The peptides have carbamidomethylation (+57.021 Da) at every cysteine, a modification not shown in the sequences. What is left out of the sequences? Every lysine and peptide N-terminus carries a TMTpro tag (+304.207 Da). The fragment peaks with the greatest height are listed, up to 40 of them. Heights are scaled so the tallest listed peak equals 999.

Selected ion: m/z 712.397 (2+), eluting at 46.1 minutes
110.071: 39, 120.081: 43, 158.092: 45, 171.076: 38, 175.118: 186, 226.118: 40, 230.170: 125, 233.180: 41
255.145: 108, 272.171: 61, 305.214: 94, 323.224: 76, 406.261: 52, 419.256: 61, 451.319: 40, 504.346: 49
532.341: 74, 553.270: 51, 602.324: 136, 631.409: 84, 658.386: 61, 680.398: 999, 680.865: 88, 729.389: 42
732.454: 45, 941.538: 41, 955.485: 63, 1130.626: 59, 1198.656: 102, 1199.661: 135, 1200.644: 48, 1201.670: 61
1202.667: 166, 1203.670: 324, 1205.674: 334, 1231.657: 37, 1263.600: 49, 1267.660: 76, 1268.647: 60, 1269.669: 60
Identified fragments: 175.118 = y1 +R, 272.171 = y2 +P, 419.256 = b1 +N, 532.341 = b2 +L, 631.409 = b3 +V, 732.454 = b4 +T, 158.092 = y1-NH3, 255.145 = y2-NH3, 729.389 = y7-CH4SO, 941.538 = y9-CH4SO, 1231.657 = b9-H2O, 504.346 = a2, 680.398 = precursor-CH4SO^2, 305.214 = cleaved tag
Best hit: NLVTM(ox)TTAPR
Reliability: 99%
PTMs: oxidation on M5
Share of listed intensity explained: 45%
Cleavages seen: 6 of 9
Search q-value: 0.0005
Species: Homo sapiens
Measured neutral mass: 1422.779 Da
Order taken from the database: M5-A8

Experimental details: The sample material stems from Homo sapiens. Proteolysis was carried out with trypsin. Which instrument and fragmentation? Orbitrap Exploris 480 and HCD.